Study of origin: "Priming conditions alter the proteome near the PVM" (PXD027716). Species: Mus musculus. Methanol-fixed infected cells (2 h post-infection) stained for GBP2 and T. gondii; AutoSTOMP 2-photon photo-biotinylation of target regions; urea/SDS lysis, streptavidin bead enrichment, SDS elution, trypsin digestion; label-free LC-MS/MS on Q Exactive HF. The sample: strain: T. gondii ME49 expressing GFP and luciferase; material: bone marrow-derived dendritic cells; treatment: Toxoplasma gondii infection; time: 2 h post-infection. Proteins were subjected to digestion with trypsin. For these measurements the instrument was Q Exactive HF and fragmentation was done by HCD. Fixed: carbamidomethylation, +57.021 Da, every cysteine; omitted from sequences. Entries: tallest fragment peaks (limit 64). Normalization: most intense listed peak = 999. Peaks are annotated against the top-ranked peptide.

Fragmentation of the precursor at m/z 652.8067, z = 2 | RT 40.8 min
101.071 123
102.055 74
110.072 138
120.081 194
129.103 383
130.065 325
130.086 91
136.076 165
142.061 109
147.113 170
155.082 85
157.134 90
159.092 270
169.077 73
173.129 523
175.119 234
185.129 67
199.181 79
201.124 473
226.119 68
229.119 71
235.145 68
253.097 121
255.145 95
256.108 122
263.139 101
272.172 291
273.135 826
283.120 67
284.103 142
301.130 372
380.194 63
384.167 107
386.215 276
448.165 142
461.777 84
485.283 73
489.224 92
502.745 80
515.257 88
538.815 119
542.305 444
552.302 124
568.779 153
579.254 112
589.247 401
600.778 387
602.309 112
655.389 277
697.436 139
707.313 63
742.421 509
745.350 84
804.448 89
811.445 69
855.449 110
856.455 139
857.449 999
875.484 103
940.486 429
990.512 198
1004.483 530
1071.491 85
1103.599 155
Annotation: 175.119 y1 | 272.172 y2 | 386.215 y3 | 485.283 y4 | 542.305 y5 | 655.389 y6 | 742.421 y7 | 857.449 y8 | 1004.483 y9 | 502.745 y9²⁺ | 301.130 b2 | 448.165 b3 | 255.145 y2-NH3 | 940.486 y9-CH4SO | 283.120 b2-H2O | 284.103 b2-NH3 | 384.167 b3-CH4SO | 273.135 a2 | 173.129 internal SL-CO | 201.124 internal SL | 159.092 immonium W
Possible sequences:
* NWM(+15.99)N(+0.98)SLGVNPR, probability 99%
Share of listed intensity explained: 56%
Backbone bonds with an ion: 9 of 10
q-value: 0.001
Protein match: Plastin-2 (Lcp1, Q61233)
Protein's organism: Mus musculus
Observed mass: 1303.599 Da